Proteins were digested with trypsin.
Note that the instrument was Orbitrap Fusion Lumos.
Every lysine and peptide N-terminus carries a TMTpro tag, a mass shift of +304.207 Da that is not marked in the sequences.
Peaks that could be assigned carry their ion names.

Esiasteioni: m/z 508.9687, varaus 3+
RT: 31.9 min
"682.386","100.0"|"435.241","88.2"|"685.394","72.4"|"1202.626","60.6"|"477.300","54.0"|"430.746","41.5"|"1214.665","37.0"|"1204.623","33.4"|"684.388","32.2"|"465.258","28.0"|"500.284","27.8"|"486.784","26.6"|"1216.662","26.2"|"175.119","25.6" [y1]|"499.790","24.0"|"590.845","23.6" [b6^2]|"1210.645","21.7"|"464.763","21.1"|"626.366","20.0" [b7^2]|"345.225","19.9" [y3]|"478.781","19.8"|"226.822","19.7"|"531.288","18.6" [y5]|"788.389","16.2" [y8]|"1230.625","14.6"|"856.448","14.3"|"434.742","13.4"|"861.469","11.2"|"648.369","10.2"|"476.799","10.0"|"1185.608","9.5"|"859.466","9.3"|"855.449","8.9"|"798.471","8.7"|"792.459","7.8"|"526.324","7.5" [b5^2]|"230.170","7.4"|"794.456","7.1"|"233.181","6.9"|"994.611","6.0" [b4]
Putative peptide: KAGEGEAVR (prob. 90%)
Modified residues: only the fixed ones
Calculated monoisotopic mass: 1523.8917 Da
Error: -4.9 ppm
Share of listed intensity explained: 14%
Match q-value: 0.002
Precursor neutral mass: 1523.884 Da